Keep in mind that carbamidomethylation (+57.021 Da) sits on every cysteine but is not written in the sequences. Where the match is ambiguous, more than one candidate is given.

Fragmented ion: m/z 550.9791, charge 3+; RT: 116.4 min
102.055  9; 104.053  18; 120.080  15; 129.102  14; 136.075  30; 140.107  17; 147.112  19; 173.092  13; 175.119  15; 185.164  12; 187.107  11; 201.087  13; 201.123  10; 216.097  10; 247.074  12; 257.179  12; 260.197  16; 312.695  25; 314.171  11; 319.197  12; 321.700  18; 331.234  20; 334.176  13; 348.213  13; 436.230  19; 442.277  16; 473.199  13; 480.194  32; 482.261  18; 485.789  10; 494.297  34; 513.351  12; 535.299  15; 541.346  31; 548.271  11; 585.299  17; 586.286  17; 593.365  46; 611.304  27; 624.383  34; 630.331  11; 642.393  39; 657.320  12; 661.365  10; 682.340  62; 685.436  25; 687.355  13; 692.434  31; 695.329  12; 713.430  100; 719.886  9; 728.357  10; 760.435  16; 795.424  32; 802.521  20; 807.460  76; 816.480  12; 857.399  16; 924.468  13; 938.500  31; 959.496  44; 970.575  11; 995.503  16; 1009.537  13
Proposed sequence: RK[+56.0262]TVTAMDVVYALK
Probability correct: 0.90
Not ruled out: nothing close
Cleavages seen: 11 of 13
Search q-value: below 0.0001
Source protein: Histone H4 (H4C1, P62805)
Residues: 79-92
Organism: Homo sapiens
Residues the ladder does not order: R1-T3
Assigned peaks:
m/z 147.112: y1
m/z 260.197: y2
m/z 331.234: y3
m/z 494.297: y4
m/z 593.365: y5
m/z 692.434: y6
m/z 807.460: y7
m/z 938.500: y8
m/z 1009.537: y9
m/z 442.277: b3
m/z 541.346: b4
m/z 642.393: b5
m/z 321.700: b5++
m/z 713.430: b6
m/z 959.496: b8
m/z 129.102: y1-H2O
m/z 624.383: b5-H2O
m/z 312.695: b5-H2O++
m/z 348.213: b6-H2O++
m/z 513.351: a4
m/z 685.436: a6
m/z 173.092: int. TA
m/z 201.123: int. TV
m/z 247.074: int. MD
m/z 314.171: int. DVV
m/z 334.176: int. VYA
m/z 104.053: immonium M
m/z 136.075: immonium Y

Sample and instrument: The study covers Escherichia coli and Homo sapiens. The digestion used trypsin. Which instrument and fragmentation? Orbitrap Eclipse and HCD.